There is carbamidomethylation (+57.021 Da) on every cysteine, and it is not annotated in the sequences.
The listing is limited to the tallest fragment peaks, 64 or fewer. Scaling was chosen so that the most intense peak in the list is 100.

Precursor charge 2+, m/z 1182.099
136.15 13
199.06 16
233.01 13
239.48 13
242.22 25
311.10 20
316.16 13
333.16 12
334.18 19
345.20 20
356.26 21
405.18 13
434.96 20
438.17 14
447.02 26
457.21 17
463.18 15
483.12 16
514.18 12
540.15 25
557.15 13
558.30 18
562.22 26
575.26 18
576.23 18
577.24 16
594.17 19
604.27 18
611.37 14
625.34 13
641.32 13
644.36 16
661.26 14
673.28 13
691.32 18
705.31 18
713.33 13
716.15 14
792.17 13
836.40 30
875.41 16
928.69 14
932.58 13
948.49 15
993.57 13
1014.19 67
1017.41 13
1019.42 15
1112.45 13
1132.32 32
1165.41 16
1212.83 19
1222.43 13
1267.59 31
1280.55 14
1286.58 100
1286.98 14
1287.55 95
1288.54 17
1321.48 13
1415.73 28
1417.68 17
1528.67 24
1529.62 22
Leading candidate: IQSYTLEIEPGNTILECLNR
Match probability: 0.90
PTMs: only the fixed ones
Calculated monoisotopic mass: 2362.1839 Da
Intensity explained: 27%
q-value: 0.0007
Protein's organism: Trichodesmium erythraeum
Residues whose order the peaks leave open: I1-Q2, S3-E7, P10-G11, N12-L15, C17-R20
Ion assignments: 136.15 Imm-Y | 242.22 b2 | 311.10 b3-H2O | 562.22 y4 | 575.26 b5-H2O | 673.28 y5-H2O | 691.32 y5 | 948.49 b8 | 1132.32 y9 | 1286.58 y11 | 1415.73 y12 | 1528.67 y13 | 1529.62 y13 13C

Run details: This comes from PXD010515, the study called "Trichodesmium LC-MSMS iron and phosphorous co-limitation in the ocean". Species of origin: Trichodesmium erythraeum IMS101. Sample details: strain: IMS101. The peptides come from proteins digested with trypsin. Acquired on Orbitrap Fusion. Fragments were measured at unit resolution, so match them within 0.5 m/z.